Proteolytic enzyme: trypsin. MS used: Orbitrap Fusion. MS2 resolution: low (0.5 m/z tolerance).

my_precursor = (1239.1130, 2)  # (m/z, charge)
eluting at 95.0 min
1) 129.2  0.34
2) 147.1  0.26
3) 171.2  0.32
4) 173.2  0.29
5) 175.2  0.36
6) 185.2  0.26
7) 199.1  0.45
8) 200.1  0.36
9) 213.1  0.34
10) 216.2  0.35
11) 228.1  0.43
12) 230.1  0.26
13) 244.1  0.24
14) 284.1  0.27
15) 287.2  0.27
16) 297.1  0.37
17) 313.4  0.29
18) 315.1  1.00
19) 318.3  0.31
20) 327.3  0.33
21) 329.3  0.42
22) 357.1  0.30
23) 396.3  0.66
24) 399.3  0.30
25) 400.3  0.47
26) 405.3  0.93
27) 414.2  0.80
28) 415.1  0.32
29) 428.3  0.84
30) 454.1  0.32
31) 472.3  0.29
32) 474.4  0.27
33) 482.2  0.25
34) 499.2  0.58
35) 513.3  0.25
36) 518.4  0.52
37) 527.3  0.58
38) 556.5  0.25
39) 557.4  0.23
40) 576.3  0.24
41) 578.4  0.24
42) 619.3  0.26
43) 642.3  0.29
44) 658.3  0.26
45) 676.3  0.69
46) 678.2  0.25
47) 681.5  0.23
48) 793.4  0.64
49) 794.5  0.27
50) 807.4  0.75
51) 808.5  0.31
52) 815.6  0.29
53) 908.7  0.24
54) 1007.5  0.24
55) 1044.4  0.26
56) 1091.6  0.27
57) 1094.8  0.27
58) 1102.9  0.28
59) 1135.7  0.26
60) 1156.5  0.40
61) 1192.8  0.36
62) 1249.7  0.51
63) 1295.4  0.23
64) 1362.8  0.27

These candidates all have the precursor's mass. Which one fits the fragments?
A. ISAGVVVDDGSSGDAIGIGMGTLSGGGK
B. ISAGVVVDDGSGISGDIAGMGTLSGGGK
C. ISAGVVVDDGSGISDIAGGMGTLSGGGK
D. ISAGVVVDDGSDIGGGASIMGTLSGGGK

Answer: D
Ion types: b and y; matched: 10 for A, 10 for B, 10 for C and 16 for D.

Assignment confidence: 99%
Interpreted peaks: 129.2 y1-H2O | 147.1 y1 | 173.2 a2 | 244.1 a3 or y3-NH3 | 318.3 y4 | 329.3 b4 | 405.3 y5 | 428.3 b5 | 518.4 y6 | 527.3 b6 | 619.3 y7 | 676.3 y8 | 807.4 y9 | 808.5 y9+i | 1007.5 y11 | 1094.8 y25-H2O²⁺ | 1135.7 y13 | 1192.8 y14 | 1249.7 y15 | 1362.8 y16